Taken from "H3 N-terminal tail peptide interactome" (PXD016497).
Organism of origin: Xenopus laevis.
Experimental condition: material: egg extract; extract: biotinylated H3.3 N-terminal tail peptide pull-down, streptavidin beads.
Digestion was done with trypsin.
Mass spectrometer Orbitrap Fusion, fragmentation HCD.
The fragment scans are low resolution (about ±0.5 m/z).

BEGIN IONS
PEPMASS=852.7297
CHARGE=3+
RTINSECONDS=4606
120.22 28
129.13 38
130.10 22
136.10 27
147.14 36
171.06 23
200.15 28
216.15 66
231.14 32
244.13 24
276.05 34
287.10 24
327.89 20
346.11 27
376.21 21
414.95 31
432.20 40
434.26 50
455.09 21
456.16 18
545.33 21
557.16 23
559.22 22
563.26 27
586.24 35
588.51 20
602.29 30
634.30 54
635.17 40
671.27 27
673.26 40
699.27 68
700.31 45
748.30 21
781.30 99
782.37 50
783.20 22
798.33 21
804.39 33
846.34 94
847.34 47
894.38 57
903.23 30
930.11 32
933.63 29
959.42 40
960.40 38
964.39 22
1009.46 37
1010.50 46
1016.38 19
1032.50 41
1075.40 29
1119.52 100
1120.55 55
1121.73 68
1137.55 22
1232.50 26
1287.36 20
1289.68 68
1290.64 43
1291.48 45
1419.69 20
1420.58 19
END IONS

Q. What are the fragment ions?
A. y7 = 781.30; b7 = 846.34; b6 = 699.27; y8 = 894.38; y6 = 634.30; y4 = 434.26; y7 iso1 = 782.37; b7 iso1 = 847.34; b8 = 959.42; y1-H2O = 129.13; y9 = 1009.46; y1 = 147.14; b5 = 586.24; a6 = 671.27; y5 = 563.26; y10 = 1137.55; y5-H2O = 545.33

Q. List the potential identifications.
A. ERENGLFLDDDDQDLFAESTVK
Confidence in the match: 0.99